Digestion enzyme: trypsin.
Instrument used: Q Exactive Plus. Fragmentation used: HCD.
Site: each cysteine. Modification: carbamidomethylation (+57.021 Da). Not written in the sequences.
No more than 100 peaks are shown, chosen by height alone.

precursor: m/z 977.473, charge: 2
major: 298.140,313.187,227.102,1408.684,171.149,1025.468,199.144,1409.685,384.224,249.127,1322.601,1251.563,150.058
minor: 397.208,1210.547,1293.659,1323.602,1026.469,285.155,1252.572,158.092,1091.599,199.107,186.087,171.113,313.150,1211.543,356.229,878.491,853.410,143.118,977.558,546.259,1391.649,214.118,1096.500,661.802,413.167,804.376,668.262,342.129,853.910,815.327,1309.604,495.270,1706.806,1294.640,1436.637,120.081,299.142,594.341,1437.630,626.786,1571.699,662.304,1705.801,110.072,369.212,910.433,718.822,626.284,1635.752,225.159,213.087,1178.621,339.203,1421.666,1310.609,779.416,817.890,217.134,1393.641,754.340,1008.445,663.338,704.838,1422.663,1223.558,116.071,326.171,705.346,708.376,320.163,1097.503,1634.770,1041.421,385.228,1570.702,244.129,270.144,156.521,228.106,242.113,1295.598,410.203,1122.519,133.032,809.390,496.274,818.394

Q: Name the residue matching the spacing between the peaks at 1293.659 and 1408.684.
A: Taking the difference yields 115.025, in agreement with aspartate (D), residue mass 115.027.

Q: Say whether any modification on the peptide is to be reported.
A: None to report.

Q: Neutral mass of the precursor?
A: Multiplying (m/z − 1.00728) by 2 gives a neutral mass of 1952.931 Da.

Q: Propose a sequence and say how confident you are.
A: VVNAPIFHVNSDDPEAVM
Confidence: very high

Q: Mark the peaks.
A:
* 150.058 = y1+
* 249.127 = y2+
* 320.163 = y3+
* 546.259 = y5+
* 199.144 = b2+
* 313.187 = b3+
* 384.224 = b4+
* 878.491 = b8+
* 1091.599 = b10+
* 1178.621 = b11+
* 1293.659 = b12+
* 1408.684 = b13+
* 704.838 = b13++
* 1634.770 = b15+
* 817.890 = b15++
* 1705.801 = b16+
* 853.410 = b16++
* 1391.649 = b13-NH3+
* 171.149 = a2+
* 356.229 = a4+
* 285.155 = internal VNA
* 298.140 = internal PEA
* 342.129 = internal DPE
* 397.208 = internal PEAV
* 413.167 = internal DPEA
* 495.270 = internal PIFH
* 594.341 = internal PIFHV
* 110.072 = imm(H)
* 120.081 = imm(F)
* 299.142 = internal PEA iso1
* 385.228 = b4+ iso1
* 496.274 = internal PIFH iso1
* 705.346 = b13++ iso1
* 818.394 = b15++ iso1
* 853.910 = b16++ iso1
* 1409.685 = b13+ iso1
* 1706.806 = b16+ iso1

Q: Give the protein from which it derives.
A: 2-oxoglutarate dehydrogenase complex component E1 (A0A480IZC4), residues 482 to 499; number of other genes with the same peptide: 3.

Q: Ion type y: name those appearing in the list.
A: y1, y2, y3 and y5.

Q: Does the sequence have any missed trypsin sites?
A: Missed sites: 0.

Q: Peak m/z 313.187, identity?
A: What appears at m/z 313.187 is b3+, namely the first 3 residues (VVN), charge 1+.